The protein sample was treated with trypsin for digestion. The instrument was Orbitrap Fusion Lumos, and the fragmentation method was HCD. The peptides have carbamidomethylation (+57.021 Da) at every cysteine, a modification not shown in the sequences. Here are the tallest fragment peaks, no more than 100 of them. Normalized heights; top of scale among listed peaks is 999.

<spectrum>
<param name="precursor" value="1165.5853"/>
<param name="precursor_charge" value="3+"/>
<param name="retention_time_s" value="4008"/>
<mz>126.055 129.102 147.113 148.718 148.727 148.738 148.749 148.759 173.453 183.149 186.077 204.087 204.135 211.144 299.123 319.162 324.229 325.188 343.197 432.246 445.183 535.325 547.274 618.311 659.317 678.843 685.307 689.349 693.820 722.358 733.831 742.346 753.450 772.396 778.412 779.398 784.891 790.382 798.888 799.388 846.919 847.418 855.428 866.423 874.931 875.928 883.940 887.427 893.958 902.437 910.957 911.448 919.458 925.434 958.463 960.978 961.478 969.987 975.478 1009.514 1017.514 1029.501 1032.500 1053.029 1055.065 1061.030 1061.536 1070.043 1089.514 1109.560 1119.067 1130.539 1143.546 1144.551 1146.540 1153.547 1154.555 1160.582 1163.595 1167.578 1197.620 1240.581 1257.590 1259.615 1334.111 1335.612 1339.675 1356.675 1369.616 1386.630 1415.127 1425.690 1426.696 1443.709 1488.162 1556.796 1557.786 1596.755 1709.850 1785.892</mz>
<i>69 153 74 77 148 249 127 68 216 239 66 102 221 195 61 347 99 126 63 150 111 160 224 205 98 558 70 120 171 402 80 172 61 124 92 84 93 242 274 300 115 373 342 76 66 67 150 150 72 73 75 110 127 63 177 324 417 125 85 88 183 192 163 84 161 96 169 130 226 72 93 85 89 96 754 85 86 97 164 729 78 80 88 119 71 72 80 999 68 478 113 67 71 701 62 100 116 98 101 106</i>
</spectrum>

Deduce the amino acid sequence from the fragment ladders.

For the precursor at m/z 1165.5853 in charge state 3+, the neutral mass is 3493.734 Da.

y ladder as read from the C-terminus, with water plus a proton (19.018) as the base:
y1 147.113: +128.095 = K
y2 204.135: +57.022 = G
y3 319.162: +115.027 = D
y4 432.246: +113.084 = L/I
y5 547.274: +115.028 = D
y6 618.311: +71.037 = A
y7 689.349: +71.038 = A
y9 847.418: +158.069 = a gap (could be A + S, or G + T, in either order)
y10 975.478: +128.060 = Q
y11 1032.500: +57.022 = G
y12 1089.514: +57.014 = G
y13 1146.540: +57.026 = G
y14 1259.615: +113.075 = L/I
y15 1356.675: +97.060 = P
y16 1443.709: +87.034 = S
y17 1556.796: +113.087 = L/I
y? 1785.892: +229.096 = a gap (could be Q + T, in either order)
What remains between the final y ion and the whole peptide (MH+)? 1708.85 = an unresolved gap

b ladder from the N-terminus, baseline proton = 1.007:
b? 659.317: +658.310 = an unresolved gap
b? 772.396: +113.079 = L/I
b? 887.427: +115.031 = D
b? 958.463: +71.036 = A
b? 1029.501: +71.038 = A
b? 1143.546: +114.045 = N
b? 1257.590: +114.044 = N
b? 1386.630: +129.040 = E
b? 1596.755: +210.125 = a gap (could be L/I + P, in either order)
b? 1709.850: +113.095 = L/I

Combined: [658.310 Da]LDAANNE[210.125 Da]L[229.096 Da]LSPLGGGQ[158.069 Da]AADLDGK. These steps give only the mass of each gap. L is written for L/I.

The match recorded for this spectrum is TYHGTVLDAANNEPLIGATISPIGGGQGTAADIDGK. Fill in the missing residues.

Gap 658.310 -> TYHGTV (658.307)
Gap 210.125 -> PL (210.137)
Gap 229.096 -> GAT (229.106)
Gap 158.069 -> GT (158.069)
Calculated mass 3493.733 Da; observed 3493.734 Da.

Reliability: 99%
Peak labels:
147.113	y1 +K
204.135	y2 +G
319.162	y3 +D
432.246	y4 +I
547.274	y5 +D
618.311	y6 +A
689.349	y7 +A
847.418	y9 +GT
975.478	y10 +Q
1032.500	y11 +G
1089.514	y12 +G
1146.540	y13 +G
1259.615	y14 +I
1356.675	y15 +P
678.843	y15²⁺
1443.709	y16 +S
722.358	y16²⁺
1556.796	y17 +I
1785.892	y20 +GAT
1055.065	y23²⁺ +PLI
659.317	b6
772.396	b7 +L
887.427	b8 +D
958.463	b9 +A
1029.501	b10 +A
1143.546	b11 +N
1257.590	b12 +N
1386.630	b13 +E
693.820	b13²⁺
742.346	b14²⁺ +P
1596.755	b15 +L
798.888	b15²⁺
1709.850	b16 +I
855.428	b16²⁺
883.940	b17²⁺ +G
919.458	b18²⁺ +A
969.987	b19²⁺ +T
1070.043	b21²⁺ +IS
129.102	y1-H2O
1425.690	y16-H2O
1426.696	y16-NH3
1369.616	b13-NH3
685.307	b13-NH3²⁺
733.831	b14-NH3²⁺
846.919	b16-NH3²⁺
874.931	b17-H2O²⁺
960.978	b19-H2O²⁺
961.478	b19-NH3²⁺
1017.514	b20-H2O²⁺
1061.030	b21-H2O²⁺
1061.536	b21-NH3²⁺
1109.560	b22-H2O²⁺
183.149	PL-CO internal
211.144	PL internal
324.229	PLI internal
325.188	PIGG internal
343.197	IGAT internal
799.388	b15²⁺ 13C
1144.551	b11 13C
1557.786	y17 13C